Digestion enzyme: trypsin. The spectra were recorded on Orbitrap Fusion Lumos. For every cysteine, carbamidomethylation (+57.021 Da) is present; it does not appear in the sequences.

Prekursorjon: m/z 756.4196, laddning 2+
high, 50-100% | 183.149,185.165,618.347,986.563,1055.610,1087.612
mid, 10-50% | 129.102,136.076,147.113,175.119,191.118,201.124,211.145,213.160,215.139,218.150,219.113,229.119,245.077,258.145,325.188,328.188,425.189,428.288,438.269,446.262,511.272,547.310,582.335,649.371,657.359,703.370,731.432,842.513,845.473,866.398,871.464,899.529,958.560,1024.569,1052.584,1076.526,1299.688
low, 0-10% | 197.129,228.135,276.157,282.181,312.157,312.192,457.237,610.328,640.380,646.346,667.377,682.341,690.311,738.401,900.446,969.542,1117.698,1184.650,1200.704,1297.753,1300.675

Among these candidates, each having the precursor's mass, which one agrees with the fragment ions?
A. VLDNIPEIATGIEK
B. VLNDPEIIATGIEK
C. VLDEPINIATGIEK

VLDEPINIATGIEK (C). b and y ions with a match: 10 for A, 8 for B and 15 for C.

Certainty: 99%
Peak annotations:
  147.113 y1
  276.157 y2
  446.262 y4
  547.310 y5
  618.347 y6
  731.432 y7
  845.473 y8
  958.560 y9
  1055.610 y10
  1184.650 y11
  1299.688 y12
  213.160 b2
  328.188 b3
  457.237 b4
  667.377 b6
  129.102 y1-H2O
  258.145 y2-H2O
  185.165 a2
  325.188 internal-PIN
  438.269 internal-PINI